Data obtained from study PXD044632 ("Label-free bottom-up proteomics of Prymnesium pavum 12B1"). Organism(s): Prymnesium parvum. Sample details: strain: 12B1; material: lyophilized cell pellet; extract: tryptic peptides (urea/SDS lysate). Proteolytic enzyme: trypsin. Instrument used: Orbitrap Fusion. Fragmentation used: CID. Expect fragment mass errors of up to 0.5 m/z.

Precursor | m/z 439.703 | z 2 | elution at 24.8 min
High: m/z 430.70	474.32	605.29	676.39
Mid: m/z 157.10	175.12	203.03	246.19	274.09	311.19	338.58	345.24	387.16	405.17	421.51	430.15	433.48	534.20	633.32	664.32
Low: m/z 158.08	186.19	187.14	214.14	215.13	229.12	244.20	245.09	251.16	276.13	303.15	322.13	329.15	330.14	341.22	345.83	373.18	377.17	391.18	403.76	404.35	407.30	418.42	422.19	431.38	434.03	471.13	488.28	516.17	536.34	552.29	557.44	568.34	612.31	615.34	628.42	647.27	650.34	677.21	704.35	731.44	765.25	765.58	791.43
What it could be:
* SDAMEVAR, probability 0.99
Modified residues: none
Elemental formula: C34H59N11O14S
Monoisotopic mass: 877.3964 Da
Intensity explained: 74%
Cleavages seen: 7 of 7
Organism: Prymnesium parvum
Annotated peaks:
y4: 474.32
y6: 676.39
parent-H2O++: 430.70
y5: 605.29
b3: 274.09
b2: 203.03
y3: 345.24
b4: 405.17
y2: 246.19
y1 or a2: 175.12
b5: 534.20
b4-H2O: 387.16
y1-H2O: 157.10
b6: 633.32
y6++: 338.58
b5-H2O: 516.17
b7: 704.35
a4: 377.17
b6-H2O: 615.34
y7: 791.43
y6 M+1: 677.21